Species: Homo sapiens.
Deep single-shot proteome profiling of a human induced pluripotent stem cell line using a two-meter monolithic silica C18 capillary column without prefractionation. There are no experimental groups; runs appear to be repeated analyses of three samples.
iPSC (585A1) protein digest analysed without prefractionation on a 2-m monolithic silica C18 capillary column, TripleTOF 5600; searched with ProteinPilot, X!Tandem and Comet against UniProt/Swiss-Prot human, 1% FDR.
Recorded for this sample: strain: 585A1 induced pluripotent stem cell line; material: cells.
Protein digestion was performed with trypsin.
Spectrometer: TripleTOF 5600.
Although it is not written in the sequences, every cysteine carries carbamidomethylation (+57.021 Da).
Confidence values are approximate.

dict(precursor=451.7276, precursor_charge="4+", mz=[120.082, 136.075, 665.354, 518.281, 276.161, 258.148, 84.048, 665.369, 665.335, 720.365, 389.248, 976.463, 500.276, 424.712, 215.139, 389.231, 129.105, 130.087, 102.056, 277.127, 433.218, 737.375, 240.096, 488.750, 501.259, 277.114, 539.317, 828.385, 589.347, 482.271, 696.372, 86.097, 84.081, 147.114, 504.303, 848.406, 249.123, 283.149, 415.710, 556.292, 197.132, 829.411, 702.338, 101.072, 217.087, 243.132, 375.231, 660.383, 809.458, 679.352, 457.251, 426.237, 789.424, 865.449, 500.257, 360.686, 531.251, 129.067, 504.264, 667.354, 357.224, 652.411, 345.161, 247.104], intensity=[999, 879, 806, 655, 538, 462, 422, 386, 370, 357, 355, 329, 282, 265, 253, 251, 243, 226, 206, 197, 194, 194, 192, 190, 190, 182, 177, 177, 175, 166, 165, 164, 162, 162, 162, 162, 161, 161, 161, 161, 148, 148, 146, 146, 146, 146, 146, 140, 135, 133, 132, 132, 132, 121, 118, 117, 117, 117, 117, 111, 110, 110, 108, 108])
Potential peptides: {"FKVESEQQYFEIEK": 0.90}
PTMs: none
Calculated monoisotopic mass: 1802.8727 Da
Precursor error: +4.8 ppm
Share of listed intensity explained: 48%
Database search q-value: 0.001
From protein: Nucleoprotein TPR (TPR, P12270)
Protein positions: 46-59
Neutral mass: 1802.881 Da
Order not shown by the fragments: F1-E6, E11-E13
Assigned peaks:
  147.114 y1
  518.281 y4
  665.354 y5
  720.365 b6
  360.686 b6++
  848.406 b7
  424.712 b7++
  976.463 b8
  488.750 b8++
  130.087 y1-NH3
  258.148 y2-H2O
  500.276 y4-H2O
  501.259 y4-NH3
  357.224 b3-H2O
  702.338 b6-H2O
  415.710 b7-H2O++
  84.081 imm. K-NH3
  86.097 imm. L/I
  101.072 imm. Q
  102.056 imm. E
  120.082 imm. F
  136.075 imm. Y